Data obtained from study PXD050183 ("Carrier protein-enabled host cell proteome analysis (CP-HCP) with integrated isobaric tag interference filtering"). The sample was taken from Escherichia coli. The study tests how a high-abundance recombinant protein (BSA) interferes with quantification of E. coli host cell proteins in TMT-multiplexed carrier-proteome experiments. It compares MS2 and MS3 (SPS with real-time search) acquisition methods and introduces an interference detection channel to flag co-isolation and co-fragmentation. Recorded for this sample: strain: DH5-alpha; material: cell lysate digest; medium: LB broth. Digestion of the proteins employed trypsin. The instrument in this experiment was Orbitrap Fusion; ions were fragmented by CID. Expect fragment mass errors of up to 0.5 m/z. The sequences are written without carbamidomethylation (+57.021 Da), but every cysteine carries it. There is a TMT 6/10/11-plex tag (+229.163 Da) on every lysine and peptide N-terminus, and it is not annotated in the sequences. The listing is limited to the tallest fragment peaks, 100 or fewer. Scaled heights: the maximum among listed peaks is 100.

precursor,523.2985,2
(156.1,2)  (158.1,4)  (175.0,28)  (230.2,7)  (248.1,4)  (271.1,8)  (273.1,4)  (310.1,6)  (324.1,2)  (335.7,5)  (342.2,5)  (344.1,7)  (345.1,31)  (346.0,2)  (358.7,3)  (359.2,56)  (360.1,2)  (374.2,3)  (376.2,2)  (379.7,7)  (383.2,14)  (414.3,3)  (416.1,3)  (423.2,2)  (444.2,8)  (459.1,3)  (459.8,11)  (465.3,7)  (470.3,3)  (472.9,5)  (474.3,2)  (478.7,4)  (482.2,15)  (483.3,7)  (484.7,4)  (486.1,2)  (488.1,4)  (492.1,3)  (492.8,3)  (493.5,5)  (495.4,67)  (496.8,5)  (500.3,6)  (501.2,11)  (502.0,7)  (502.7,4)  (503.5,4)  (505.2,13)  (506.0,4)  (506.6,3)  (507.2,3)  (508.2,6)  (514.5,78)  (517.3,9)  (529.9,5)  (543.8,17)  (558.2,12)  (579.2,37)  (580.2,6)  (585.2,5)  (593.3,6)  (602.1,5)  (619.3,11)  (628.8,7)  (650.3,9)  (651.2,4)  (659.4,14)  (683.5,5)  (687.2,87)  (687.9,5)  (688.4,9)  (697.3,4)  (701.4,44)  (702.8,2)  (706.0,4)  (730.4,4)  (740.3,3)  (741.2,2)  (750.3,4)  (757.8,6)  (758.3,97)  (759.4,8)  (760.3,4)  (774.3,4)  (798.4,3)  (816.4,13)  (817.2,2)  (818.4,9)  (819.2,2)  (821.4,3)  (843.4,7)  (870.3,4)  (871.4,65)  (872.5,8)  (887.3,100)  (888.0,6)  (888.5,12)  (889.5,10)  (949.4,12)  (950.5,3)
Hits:
- DVNEAIR [98%]
Chemical formula: C41[13C]4H77N12[15N]O15
Precursor mass error: +5.5 ppm
Explained intensity: 46%
Bonds covered: 6 of 6
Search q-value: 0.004
Protein: Ketol-acid reductoisomerase (NADP(+)) (ilvC, P05793)
Taxon: Escherichia coli
Residues whose order the peaks leave open: none
Annotation: 175.0 = y1, 359.2 = y3, 701.4 = y6, 345.1 = b1, 444.2 = b2, 558.2 = b3, 687.2 = b4, 758.3 = b5, 871.4 = b6, 158.1 = y1-NH3, 271.1 = y2-NH3, 470.3 = y4-H2O, 585.2 = y5-NH3, 740.3 = b5-H2O, 416.1 = a2, 514.5 = parent-H2O++, 360.1 = y3 isotope, 759.4 = b5 isotope, 872.5 = b6 isotope